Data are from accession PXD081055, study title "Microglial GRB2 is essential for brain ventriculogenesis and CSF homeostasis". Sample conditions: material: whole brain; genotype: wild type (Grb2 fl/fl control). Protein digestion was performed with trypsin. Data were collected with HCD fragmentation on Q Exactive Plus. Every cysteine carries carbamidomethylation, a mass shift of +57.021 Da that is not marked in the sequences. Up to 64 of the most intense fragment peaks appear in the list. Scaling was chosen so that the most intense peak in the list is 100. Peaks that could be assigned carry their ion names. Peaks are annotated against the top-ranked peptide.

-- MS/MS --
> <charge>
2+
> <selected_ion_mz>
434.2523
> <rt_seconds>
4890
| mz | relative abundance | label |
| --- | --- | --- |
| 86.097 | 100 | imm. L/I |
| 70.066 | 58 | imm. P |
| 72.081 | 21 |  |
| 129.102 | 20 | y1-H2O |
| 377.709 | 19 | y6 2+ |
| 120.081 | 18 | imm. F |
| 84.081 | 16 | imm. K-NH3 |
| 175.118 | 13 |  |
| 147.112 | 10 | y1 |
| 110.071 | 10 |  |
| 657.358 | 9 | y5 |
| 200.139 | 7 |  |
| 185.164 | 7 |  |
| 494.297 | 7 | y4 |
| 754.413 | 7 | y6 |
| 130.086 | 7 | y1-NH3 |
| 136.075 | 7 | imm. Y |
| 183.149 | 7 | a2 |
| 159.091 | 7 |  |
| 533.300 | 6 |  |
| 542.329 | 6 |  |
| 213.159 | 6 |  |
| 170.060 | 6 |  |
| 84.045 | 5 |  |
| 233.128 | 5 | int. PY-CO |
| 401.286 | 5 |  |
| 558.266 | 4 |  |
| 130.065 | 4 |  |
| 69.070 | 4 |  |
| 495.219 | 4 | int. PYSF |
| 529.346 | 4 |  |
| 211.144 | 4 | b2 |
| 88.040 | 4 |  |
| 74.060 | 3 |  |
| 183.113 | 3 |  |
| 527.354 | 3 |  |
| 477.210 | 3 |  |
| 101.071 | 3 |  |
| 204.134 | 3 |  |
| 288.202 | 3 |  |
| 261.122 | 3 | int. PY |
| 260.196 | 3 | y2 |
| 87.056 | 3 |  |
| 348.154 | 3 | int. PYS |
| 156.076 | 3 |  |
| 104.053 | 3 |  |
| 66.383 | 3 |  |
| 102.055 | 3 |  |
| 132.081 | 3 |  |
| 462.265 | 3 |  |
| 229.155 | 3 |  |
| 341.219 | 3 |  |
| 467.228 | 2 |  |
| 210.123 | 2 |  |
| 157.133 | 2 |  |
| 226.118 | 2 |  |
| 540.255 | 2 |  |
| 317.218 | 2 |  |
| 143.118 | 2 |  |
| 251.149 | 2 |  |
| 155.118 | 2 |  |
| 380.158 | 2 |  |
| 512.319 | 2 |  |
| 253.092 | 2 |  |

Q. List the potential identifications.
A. {"IPYSFIK": 0.95}